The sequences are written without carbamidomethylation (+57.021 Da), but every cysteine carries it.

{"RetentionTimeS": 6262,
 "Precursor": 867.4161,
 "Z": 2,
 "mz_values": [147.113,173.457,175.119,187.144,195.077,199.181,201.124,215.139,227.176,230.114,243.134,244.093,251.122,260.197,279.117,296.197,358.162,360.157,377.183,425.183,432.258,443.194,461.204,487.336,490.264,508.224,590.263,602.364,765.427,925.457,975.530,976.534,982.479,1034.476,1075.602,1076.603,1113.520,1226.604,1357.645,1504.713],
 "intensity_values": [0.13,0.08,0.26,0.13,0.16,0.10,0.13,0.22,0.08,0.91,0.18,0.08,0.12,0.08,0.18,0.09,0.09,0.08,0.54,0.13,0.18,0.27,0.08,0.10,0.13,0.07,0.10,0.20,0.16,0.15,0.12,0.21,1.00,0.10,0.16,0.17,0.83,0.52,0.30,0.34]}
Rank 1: TQFMLMGCYGIGVTR (99%)
Modifications: only the fixed ones | Molecular formula: C75H120N20O21S3 | Calculated monoisotopic mass: 1732.8099 Da | Mass error: +4.5 ppm | Matched intensity: 67% | Backbone bonds with an ion: 10 of 14 | From protein: Proline--tRNA ligase (proS, Q8RIE2) | Species: Fusobacterium nucleatum | Precursor neutral mass: 1732.818 Da
Marked peaks: y9 (982.479), b2 (230.114), y10 (1113.520), b3 (377.183), y11 (1226.604), y13 (1504.713), y12 (1357.645), y1 (175.119), y6 (602.364), int(FM) (279.117), y4 (432.258), y7 (765.427), y8 (925.457), int(VT) (201.124), int(FM-28) (251.122), b3-17 (360.157), b4 (508.224)

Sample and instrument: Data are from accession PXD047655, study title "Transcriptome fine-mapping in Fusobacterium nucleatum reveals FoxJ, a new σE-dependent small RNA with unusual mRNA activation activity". The sample is from Fusobacterium nucleatum subsp. nucleatum ATCC 23726. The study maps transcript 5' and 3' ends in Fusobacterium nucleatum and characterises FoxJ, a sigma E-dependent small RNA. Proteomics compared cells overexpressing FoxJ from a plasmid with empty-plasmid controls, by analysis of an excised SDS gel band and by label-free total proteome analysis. Sample details: strain: ATCC 23726; material: cells; genome: NZ_CP028109.1. Digestion protease: trypsin. Measured on Orbitrap Fusion (HCD).